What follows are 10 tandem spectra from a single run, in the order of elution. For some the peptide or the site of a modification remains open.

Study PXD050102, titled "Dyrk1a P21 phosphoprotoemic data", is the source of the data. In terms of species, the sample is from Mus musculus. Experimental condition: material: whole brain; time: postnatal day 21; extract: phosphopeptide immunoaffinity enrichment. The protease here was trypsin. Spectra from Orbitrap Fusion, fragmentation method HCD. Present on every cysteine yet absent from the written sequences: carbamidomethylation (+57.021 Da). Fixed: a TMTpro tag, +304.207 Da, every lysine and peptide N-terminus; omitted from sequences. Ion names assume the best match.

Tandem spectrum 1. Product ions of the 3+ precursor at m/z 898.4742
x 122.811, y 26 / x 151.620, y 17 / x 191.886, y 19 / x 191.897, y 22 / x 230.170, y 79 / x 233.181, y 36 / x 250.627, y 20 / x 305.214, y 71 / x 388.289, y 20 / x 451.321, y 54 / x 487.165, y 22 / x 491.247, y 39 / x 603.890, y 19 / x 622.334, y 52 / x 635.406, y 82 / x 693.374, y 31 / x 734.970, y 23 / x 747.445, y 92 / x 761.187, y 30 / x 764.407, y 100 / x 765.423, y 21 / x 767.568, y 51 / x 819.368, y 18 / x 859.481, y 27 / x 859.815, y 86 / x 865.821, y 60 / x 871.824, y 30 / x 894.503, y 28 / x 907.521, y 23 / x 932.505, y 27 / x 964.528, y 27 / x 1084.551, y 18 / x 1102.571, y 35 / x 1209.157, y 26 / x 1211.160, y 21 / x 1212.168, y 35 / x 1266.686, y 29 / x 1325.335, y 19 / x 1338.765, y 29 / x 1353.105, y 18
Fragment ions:
305.21: intact tag
451.32: y1
622.33: b3
635.41: y3
693.37: b4
747.45: y8 2+
764.41: b5
859.48: internal PKAEE
865.82: parent-H3PO4 3+
932.51: b7
964.53: y6
1102.57: b9-H3PO4
Match: TTDAAPATS[Phospho]PKAEEPSK, probable, 85%; or TTDAAPAT[Phospho]SPKAEEPSK, outside chance, 15%
Localization is not certain.
Modified residues: phosphorylation on S9; Measured neutral mass: 2692.401 Da

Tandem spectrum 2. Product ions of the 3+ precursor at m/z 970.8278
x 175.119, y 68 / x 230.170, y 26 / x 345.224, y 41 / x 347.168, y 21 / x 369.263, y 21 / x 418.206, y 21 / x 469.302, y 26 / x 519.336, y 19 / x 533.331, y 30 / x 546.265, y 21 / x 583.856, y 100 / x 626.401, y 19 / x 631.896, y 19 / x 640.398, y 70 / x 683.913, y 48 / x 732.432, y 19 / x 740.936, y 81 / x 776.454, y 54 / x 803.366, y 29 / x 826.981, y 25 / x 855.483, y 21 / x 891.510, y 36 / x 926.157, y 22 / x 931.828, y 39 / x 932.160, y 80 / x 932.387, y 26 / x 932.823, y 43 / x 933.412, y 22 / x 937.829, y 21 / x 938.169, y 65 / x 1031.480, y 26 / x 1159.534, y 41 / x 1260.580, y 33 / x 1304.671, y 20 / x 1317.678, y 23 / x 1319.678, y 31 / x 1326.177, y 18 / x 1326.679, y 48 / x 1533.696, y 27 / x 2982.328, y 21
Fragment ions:
175.12: y1
347.17: y3
369.26: b1 2+
418.21: y4
469.30: b3 2+
533.33: b5 2+
546.27: y5
583.86: b6 2+
640.40: b7 2+
683.91: b8 2+
740.94: b9 2+
776.45: b10 2+
803.37: y8-H3PO4
826.98: b11 2+
855.48: b12 2+
937.83: parent-H3PO4 3+
938.17: parent-H3PO4 3+ 13C
1031.48: y10-H3PO4
1159.53: y12-H3PO4
1260.58: y13-H3PO4
Match: KAEGATLSNATGAVES[Phospho]TSQAGDR via the M+1 peak, uncertain, 45%; or KAEGATLSNATGAVESTS[Phospho]QAGDR via the M+1 peak, uncertain, 40%; or KAEGATLSNATGAVEST[Phospho]SQAGDR via the M+1 peak, outside chance, 15%
Localization is not certain.
Measured neutral mass: 2909.462 Da (M+1 peak)

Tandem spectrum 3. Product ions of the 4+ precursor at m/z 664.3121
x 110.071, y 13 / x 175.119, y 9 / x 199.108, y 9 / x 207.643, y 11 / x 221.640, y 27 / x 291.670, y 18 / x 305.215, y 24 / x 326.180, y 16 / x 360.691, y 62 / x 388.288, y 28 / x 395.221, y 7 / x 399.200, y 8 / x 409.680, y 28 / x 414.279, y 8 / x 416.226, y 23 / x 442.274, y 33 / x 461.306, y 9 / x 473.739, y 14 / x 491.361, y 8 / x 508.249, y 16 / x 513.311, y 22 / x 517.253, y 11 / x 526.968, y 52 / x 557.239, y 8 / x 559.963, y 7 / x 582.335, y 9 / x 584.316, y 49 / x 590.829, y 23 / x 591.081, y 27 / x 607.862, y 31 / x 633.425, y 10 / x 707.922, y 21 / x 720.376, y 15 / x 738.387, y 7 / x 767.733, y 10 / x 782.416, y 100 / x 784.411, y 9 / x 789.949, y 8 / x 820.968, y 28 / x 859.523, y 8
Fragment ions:
110.07: imm. H
175.12: y1
199.11: internal PT
221.64: b1 2+
291.67: b3-H3PO4 2+
305.22: intact tag
399.20: y4-NH3
414.28: a1
416.23: y4
442.27: b1
513.31: b2
582.34: b3-H3PO4
584.32: y6
607.86: y9 2+
633.43: internal SLK
707.92: y11 2+
782.42: y8
820.97: y13 2+
859.52: internal PESLK
Match: HAS[Phospho]S[Phospho]S[Phospho]PESLKPTPAPGSR, secure, 98%
Modified residues: phosphorylation on S3, phosphorylation on S4 and phosphorylation on S5; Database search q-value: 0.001; Measured neutral mass: 2653.219 Da

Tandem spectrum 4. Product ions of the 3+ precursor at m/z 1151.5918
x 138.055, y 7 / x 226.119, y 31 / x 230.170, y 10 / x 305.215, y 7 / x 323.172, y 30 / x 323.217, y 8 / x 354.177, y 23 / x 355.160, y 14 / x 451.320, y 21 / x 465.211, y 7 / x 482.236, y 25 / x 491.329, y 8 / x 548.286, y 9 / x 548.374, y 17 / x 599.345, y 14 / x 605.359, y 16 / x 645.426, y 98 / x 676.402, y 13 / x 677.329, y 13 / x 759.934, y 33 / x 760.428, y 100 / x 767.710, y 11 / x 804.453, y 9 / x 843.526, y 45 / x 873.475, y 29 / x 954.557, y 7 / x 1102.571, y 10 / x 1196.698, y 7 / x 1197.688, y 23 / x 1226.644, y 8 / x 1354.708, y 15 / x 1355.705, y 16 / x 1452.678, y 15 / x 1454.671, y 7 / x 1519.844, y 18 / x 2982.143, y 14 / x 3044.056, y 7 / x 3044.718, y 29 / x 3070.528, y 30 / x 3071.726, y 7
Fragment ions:
226.12: internal PQ
305.22: intact tag
323.17: internal QPP
323.22: y3 2+
354.18: internal PQQ
355.16: internal QPQ[Deamidated]
451.32: y1
482.24: internal PQQQ
548.37: y2
599.35: y8 2+
605.36: b4
645.43: y3
676.40: b5
677.33: internal PPQPQ[Deamidated]Q
760.43: y11 2+
804.45: b6
843.53: y5
873.48: b7-H3PO4
954.56: y6-NH3
1197.69: y8
1226.64: b10-H3PO4
1354.71: b11-H3PO4
1355.71: b11-H3PO4 13C
1452.68: b11
1519.84: y11
Match: GSGVAQS[Phospho]PQQQPQQQPPQPQ[Deamidated]QPTPPK, uncertain, 40%; or GSGVAQS[Phospho]PQQQPQQQPPQPQQ[Deamidated]PTPPK, uncertain, 40%; or GSGVAQS[Phospho]PQQQPQQQPPQ[Deamidated]PQQPTPPK, outside chance, 5%
Measured neutral mass: 3451.754 Da

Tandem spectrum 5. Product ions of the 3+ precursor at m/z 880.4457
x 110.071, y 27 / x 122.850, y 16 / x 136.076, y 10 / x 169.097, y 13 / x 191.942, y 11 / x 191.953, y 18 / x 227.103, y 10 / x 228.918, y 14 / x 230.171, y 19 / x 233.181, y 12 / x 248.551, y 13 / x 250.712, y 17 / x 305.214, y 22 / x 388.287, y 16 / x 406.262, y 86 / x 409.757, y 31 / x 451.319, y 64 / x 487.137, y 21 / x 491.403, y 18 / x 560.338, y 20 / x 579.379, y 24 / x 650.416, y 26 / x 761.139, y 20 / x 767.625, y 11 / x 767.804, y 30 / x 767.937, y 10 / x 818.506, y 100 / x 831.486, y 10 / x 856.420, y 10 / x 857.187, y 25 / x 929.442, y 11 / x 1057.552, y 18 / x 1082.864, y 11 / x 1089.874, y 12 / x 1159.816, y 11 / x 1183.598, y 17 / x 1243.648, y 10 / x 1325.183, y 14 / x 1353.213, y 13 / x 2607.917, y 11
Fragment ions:
169.10: internal PA
305.21: intact tag
406.26: b1
409.76: y5 2+
451.32: y1
560.34: b3
579.38: y2
650.42: y3
818.51: y5
1183.60: b10-H3PO4
Match: TPGPPS[Phospho]SQ[Deamidated]GSPVDTQPAAQK, uncertain, 40%; or TPGPPSSQGS[Phospho]PVDTQPAAQK via the M+1 peak, outside chance, 20%; or TPGPPS[Phospho]SQGSPVDTQPAAQK via the M+1 peak, outside chance, 10%; or TPGPPSS[Phospho]QGSPVDTQPAAQK via the M+1 peak, outside chance, 5%
Measured neutral mass: 2638.315 Da

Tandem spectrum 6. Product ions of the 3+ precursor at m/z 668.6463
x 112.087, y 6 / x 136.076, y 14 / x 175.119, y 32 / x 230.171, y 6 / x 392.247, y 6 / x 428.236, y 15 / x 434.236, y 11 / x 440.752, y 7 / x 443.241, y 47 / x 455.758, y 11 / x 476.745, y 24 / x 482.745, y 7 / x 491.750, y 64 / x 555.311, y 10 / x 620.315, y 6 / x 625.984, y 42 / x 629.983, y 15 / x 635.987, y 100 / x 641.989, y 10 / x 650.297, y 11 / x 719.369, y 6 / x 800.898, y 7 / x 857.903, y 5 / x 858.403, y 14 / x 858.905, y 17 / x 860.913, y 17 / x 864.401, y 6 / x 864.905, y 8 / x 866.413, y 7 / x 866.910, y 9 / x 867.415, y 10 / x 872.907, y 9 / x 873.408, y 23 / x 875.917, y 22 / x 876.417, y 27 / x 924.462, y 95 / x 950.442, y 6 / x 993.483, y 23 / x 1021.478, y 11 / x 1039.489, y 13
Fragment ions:
112.09: imm. R-NH3
136.08: imm. Y
175.12: y1
392.25: b1
434.24: b5-H3PO4 2+
491.75: b6-H3PO4 2+
555.31: b2
620.32: b9-H3PO4 2+
635.99: parent-H3PO4 3+
650.30: y5-NH3
719.37: b11-H3PO4 2+
800.90: b12-H3PO4 2+
866.41: b13-H3PO4 2+
866.91: b13-H3PO4 2+ 13C
867.42: b13-H3PO4 2+ 13C2
924.46: y8
1021.48: y9-H2O
1039.49: y9
Match: SYS[Phospho]SRN[Deamidated]GSIPTYMR, favoured, 65%
Measured neutral mass: 2002.917 Da

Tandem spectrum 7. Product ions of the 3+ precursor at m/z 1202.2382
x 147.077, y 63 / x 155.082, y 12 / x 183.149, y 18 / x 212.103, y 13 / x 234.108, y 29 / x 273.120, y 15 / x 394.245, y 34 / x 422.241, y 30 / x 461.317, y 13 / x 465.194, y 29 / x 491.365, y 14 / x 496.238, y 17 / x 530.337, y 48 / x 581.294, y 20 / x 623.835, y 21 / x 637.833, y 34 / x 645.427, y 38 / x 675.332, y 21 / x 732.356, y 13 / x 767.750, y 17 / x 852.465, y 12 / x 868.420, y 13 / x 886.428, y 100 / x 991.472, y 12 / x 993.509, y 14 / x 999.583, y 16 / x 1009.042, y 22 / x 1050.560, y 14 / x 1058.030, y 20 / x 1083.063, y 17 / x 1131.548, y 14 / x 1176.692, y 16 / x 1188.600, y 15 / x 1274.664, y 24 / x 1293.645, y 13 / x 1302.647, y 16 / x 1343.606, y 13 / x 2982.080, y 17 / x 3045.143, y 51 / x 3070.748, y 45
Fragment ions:
147.08: y1
155.08: internal PG
212.10: internal PGG
234.11: y2
273.12: y3-H2O
422.24: internal PGGPI
461.32: b1
465.19: y5
496.24: b5 2+
530.34: b2-H3PO4
581.29: b7 2+
637.83: b8 2+
675.33: y7
732.36: y8
852.47: b13-H3PO4 2+
868.42: y10-H2O
886.43: y10
991.47: b5
993.51: b15 2+
1009.04: b16-H3PO4 2+
1058.03: b16 2+
1176.69: b8-H3PO4
1188.60: b19-H3PO4 2+
1274.66: b8
1343.61: y15
Match: RS[Phospho]PEHLGLPQSQSALEM[Oxidation]PN[Deamidated]GSTPGGPISSGSQ, probable, 90%
Modified residues: phosphorylation on S2, oxidation on M17 and deamidation on N19; Measured neutral mass: 3603.693 Da

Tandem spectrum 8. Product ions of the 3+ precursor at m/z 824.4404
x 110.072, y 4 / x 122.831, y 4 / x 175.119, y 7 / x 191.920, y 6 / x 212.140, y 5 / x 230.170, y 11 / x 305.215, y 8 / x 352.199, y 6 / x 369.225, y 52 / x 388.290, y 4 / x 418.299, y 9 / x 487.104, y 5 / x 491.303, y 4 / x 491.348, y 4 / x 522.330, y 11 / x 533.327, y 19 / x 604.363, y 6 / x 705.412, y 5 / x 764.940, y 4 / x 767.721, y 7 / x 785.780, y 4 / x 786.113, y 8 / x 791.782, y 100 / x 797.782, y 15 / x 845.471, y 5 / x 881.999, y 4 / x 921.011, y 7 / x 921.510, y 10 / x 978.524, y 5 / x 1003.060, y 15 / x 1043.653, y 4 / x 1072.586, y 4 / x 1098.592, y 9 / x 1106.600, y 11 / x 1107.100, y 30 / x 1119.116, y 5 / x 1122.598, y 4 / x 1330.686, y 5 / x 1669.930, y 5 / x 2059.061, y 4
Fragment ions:
175.12: y1
305.22: intact tag
352.20: y3-NH3
369.23: y3
418.30: b1
522.33: y6 2+
533.33: b2
604.36: b3
764.94: y10 2+
791.78: parent-H3PO4 3+
845.47: b6-H3PO4
882.00: b11-H3PO4 2+
921.01: y14-H3PO4 2+
921.51: y14-H3PO4 2+ 13C
978.52: b12-H2O 2+
1003.06: b13-H3PO4 2+
1043.65: y6
1330.69: b10-H3PO4
Match: LN[Deamidated]AT[Phospho]ASLEQDKIEPPR, probable, 85%
Modified residues: deamidation on N2 and phosphorylation on T4; Measured neutral mass: 2470.299 Da

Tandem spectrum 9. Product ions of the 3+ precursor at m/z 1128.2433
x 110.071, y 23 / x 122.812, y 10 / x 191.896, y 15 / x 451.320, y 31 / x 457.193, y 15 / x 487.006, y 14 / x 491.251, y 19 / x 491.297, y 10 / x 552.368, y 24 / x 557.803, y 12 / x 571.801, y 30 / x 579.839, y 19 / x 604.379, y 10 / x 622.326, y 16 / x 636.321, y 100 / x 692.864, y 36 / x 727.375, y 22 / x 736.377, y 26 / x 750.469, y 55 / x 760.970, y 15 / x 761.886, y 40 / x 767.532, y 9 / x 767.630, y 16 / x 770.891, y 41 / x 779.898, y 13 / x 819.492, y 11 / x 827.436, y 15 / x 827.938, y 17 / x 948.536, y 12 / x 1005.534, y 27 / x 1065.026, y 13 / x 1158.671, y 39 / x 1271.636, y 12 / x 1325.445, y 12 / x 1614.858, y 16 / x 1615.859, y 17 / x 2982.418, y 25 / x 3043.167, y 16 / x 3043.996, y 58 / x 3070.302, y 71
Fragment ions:
110.07: imm. H
451.32: y1
457.19: internal PETE
491.30: b1
552.37: y2
571.80: b7 2+
579.84: y8-NH3 2+
604.38: b2
636.32: b8 2+
692.86: b9 2+
727.38: b10-H2O 2+
736.38: b10 2+
750.47: y4
770.89: b11-H3PO4 2+
819.49: y5-H2O
827.44: b12-H3PO4 2+
827.94: b12-H3PO4 2+ 13C
948.54: y6-NH3
1005.53: b6
1158.67: y8-NH3
1271.64: b8
1614.86: y12-NH3
1615.86: y12-NH3 13C
Match: WIEGTNHEISS[Phospho]LPETEPLQSPTTK, uncertain, 55%; or WIEGTNHEIS[Phospho]SLPETEPLQSPTTK, uncertain, 40%
Localization is not certain.
Measured neutral mass: 3381.708 Da

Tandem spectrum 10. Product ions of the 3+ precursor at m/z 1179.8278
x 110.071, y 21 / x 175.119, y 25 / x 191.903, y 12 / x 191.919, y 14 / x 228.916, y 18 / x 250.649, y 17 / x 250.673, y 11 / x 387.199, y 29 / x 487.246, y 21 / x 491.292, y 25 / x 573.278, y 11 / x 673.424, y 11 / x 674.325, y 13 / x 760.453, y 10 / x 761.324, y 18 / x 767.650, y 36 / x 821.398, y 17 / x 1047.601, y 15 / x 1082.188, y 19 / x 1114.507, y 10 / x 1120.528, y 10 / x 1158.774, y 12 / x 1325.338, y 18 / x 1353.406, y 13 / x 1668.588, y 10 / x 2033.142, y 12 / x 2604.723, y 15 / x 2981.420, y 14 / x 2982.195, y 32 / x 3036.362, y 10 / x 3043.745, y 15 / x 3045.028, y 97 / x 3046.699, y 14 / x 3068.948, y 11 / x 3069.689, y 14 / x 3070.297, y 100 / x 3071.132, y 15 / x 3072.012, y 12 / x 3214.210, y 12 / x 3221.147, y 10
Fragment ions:
110.07: imm. H
175.12: y1
387.20: y3
573.28: y4
673.42: b4
674.33: y5
760.45: b5
821.40: y6
1047.60: b8
Match: GPTLSSSLMHS[Phospho]ES[Phospho]ELDS[Phospho]DDAIFTWPDR, uncertain, 40%; or GPTLSS[Phospho]SLMHS[Phospho]ESELDS[Phospho]DDAIFTWPDR, outside chance, 10%; or GPTLSS[Phospho]S[Phospho]LMHSESELDS[Phospho]DDAIFTWPDR, outside chance, 10%; or GPTLSS[Phospho]SLMHSES[Phospho]ELDS[Phospho]DDAIFTWPDR, outside chance, 10%
Localization is not certain.
Measured neutral mass: 3536.462 Da